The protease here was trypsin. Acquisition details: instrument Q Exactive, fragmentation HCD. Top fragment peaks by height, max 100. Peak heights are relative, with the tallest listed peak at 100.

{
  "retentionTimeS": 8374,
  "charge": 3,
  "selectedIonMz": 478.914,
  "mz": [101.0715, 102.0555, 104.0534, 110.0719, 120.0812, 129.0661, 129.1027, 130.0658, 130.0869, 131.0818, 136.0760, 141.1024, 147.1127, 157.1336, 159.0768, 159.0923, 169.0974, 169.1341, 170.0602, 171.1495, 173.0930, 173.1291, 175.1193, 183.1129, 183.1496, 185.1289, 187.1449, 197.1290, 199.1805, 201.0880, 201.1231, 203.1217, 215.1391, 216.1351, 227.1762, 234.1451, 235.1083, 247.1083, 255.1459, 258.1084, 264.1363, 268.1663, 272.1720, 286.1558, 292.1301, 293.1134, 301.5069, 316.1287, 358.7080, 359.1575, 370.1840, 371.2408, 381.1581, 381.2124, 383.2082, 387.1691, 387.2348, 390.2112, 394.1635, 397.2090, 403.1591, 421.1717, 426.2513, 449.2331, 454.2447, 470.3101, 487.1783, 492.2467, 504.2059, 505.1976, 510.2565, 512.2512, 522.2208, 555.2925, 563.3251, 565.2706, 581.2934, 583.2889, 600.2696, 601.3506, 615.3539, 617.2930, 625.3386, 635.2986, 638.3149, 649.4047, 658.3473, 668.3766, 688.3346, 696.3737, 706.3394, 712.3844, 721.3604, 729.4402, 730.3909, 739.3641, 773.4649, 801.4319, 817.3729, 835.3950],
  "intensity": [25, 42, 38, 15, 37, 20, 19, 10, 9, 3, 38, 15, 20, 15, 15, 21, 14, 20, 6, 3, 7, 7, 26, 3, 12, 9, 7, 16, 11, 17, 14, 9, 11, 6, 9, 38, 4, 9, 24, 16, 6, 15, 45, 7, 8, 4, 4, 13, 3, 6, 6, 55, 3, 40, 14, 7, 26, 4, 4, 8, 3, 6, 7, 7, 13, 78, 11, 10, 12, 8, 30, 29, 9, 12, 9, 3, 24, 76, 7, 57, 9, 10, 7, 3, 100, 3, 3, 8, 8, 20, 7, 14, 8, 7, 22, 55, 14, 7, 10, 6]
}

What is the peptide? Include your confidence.
APVWEITGAEFSK
Confidence: 99%
Could also be: nothing close

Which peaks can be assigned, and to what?
- imm. E, 102.06
- imm. F, 120.08
- y1-H2O, 129.10
- y1-NH3, 130.09
- a2, 141.10
- y1, 147.11
- imm. W, 159.09
- b2, 169.10
- y2-H2O, 216.14
- y2, 234.15
- internal GAE, 258.11
- b3, 268.17
- internal TGAE, 359.16
- y7²⁺, 370.18
- y3, 381.21
- internal PVW, 383.21
- a4, 426.25
- b4, 454.24
- y4-H2O, 492.25
- y4, 510.26
- internal PVWE, 512.25
- a5, 555.29
- y5, 581.29
- b5, 583.29
- internal PVWEI, 625.34
- y6, 638.31
- a6, 668.38
- b6, 696.37
- y7, 739.36
Probably mixed in: QYETLAEMVVPR (3+), giving y1 175.12, y2 272.17, b2 292.13, y3 371.24, b3 421.17, y4 470.31, b4 522.22, y5 601.35, b6 706.34, y6 730.39, y7 801.43